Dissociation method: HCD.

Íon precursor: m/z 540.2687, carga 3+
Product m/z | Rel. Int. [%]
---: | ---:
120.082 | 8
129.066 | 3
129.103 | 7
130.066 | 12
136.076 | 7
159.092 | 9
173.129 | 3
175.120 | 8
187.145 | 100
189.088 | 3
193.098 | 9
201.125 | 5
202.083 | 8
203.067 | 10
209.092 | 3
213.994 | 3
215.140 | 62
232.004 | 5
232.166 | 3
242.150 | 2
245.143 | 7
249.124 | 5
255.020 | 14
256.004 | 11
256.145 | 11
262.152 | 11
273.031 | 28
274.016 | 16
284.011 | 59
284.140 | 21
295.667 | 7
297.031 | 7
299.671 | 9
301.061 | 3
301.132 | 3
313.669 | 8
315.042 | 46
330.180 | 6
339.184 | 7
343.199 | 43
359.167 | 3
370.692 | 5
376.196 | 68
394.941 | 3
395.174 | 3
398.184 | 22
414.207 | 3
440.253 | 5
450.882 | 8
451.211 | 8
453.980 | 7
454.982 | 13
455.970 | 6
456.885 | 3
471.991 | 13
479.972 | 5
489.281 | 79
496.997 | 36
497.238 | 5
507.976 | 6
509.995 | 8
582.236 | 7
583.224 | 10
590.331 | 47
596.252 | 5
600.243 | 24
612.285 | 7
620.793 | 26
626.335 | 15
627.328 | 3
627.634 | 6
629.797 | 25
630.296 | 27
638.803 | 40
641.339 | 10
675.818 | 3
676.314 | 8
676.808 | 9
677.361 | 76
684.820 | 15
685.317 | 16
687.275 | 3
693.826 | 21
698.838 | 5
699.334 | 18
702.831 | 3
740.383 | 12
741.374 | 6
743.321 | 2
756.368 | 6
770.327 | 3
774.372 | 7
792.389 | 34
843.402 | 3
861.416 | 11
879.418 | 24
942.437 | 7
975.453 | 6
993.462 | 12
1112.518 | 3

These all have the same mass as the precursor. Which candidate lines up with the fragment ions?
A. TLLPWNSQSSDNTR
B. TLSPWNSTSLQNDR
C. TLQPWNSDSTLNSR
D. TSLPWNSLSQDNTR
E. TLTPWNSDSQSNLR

C (TLQPWNSDSTLNSR). The counts of b and y ions that match are 3 for A, 4 for B, 21 for C, 3 for D and 5 for E.

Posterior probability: 0.99
Assignments: Imm-W (159.09), y1 (175.12), a2 (187.15), int. ST (189.09), int. NS (202.08), int. SD (203.07), b2 (215.14), int. LQ (242.15), y4^2 (245.14), int. PW-CO (256.15), y2 (262.15), int. PW (284.14), y5^2 (295.67), int. WN (301.13), y6-H2O^2 (330.18), y6^2 (339.18), b3 (343.20), y3-NH3 (359.17), y3 (376.20), int. PWN (398.18), b4 (440.25), y4 (489.28), y9^2 (497.24), y5 (590.33), int. PWNSD (600.24), b5 (626.34), y11-H2O^2 (629.80), y11-NH3^2 (630.30), y11^2 (638.80), y6 (677.36), int. PWNSDS (687.28), y12-H2O^2 (693.83), y12^2 (702.83), b6 (740.38), y7-H2O (774.37), y7 (792.39), y8-H2O (861.42), y8 (879.42), b8 (942.44), y9-H2O (975.45), y9 (993.46)